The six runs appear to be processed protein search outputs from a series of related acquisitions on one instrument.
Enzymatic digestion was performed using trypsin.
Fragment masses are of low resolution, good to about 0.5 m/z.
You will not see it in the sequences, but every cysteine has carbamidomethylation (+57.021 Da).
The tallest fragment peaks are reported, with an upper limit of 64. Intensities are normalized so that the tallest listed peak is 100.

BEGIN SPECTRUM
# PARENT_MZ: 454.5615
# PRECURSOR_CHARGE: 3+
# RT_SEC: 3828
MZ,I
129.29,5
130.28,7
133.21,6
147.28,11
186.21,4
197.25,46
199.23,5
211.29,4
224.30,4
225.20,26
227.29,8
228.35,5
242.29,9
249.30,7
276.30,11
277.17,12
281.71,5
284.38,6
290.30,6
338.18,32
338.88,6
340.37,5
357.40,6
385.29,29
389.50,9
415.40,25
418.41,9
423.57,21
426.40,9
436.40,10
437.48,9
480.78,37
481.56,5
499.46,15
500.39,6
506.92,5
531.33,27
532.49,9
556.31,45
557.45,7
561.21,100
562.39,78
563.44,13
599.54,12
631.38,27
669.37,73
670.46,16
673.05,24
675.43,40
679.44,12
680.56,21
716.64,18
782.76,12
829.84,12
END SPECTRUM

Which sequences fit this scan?
QICDGILFMHK (secure)

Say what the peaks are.
y1-H2O 129.29, y1-NH3 130.28, y1 147.28, b2-H2O 224.30, b2-NH3 225.20, b2 242.29, y4²⁺ 281.71, y2 284.38, y5²⁺ 338.18, b3-NH3 385.29, y3 415.40, y7²⁺ 423.57, y8²⁺ 480.78, b5-H2O 556.31, b5-H2O 13C 557.45, y9²⁺ 561.21, b10-H2O²⁺ 599.54, b6-H2O 669.37, b6-H2O 13C 670.46, y5 675.43

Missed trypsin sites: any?
Zero.

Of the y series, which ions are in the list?
y1, y2, y3, y4, y5, y7, y8 and y9.

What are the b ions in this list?
b2.